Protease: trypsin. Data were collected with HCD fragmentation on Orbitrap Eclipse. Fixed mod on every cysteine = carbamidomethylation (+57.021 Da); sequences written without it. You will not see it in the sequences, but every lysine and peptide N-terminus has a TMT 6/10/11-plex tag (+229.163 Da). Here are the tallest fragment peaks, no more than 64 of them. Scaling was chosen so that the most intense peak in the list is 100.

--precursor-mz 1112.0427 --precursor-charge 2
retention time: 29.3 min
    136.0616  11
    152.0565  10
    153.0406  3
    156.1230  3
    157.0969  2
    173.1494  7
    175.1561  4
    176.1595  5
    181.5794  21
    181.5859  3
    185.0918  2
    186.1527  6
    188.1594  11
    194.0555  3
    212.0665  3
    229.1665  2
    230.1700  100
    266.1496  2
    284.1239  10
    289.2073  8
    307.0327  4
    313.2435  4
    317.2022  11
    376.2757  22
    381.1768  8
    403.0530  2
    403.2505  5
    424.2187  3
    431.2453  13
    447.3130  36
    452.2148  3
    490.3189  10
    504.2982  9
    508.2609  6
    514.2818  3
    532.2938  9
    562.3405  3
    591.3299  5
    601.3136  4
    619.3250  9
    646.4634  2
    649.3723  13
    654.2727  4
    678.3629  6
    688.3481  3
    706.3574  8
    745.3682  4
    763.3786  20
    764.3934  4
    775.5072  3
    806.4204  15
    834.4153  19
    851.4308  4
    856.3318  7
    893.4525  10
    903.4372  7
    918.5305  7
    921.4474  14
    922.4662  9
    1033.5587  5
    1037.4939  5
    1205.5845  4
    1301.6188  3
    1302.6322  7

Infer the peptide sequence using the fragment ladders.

Converting the precursor at m/z 1112.0427 (2+) to neutral mass gives 2222.071 Da.

Series: y; read from: C-terminus; start: water plus a proton (19.018):
y1 376.2757: +357.2579 = K(+229.16)
y2 447.3130: +71.0373 = A
y3 562.3405: +115.0275 = D
y4 649.3723: +87.0318 = S
y5 764.3934: +115.0211 = D
y6 851.4308: +87.0374 = S
y7 922.4662: +71.0354 = A
y8 1037.4939: +115.0277 = D
y10 1205.5845: +168.0906 = possibly A + P (order not shown)
y11 1302.6322: +97.0477 = P
From the final y ion to the whole peptide (MH+): 920.45 = a gap that this step does not resolve

In the b series, reading runs from the N-terminus and begins at a proton (1.007):
b1 317.2022: +316.1949 = S with the terminal +229.16
b2 431.2453: +114.0431 = N
b3 532.2938: +101.0485 = T
b4 619.3250: +87.0312 = S
b5 706.3574: +87.0324 = S
b6 763.3786: +57.0212 = G
b7 834.4153: +71.0367 = A
b8 921.4474: +87.0321 = S
b(n) 1301.6188: +380.1714 = a gap that this step does not resolve

Reading, N- to C-terminus: SNTSSGASP<gap 168.0906>DASDSDAK (unresolved stretches are given as masses).

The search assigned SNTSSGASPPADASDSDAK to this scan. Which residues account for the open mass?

PA accounts for the 168.0906 gap (calc. 168.090).
The whole peptide comes to 2222.070 Da, against 2222.071 measured.

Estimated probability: 99%
What each peak is: 157.0969 [int SP-CO]; 185.0918 [int SP]; 230.1700 [whole tag]; 266.1496 [int PPA]; 284.1239 [int PAD]; 289.2073 [a1+]; 317.2022 [b1+]; 376.2757 [y1+]; 381.1768 [int PPAD]; 403.2505 [a2+]; 431.2453 [b2+]; 447.3130 [y2+]; 452.2148 [int PPADA]; 504.2982 [a3+]; 514.2818 [b3-H2O+]; 532.2938 [b3+]; 562.3405 [y3+]; 591.3299 [a4+]; 601.3136 [b4-H2O+]; 619.3250 [b4+]; 649.3723 [y4+]; 678.3629 [a5+]; 688.3481 [b5-H2O+]; 706.3574 [b5+]; 745.3682 [b6-H2O+]; 763.3786 [b6+]; 764.3934 [y5+]; 806.4204 [a7+]; 834.4153 [b7+]; 851.4308 [y6+]; 893.4525 [a8+]; 903.4372 [b8-H2O+]; 921.4474 [b8+]; 922.4662 [y7+]; 1037.4939 [y8+]; 1205.5845 [y10+]; 1301.6188 [b12+]; 1302.6322 [y11+]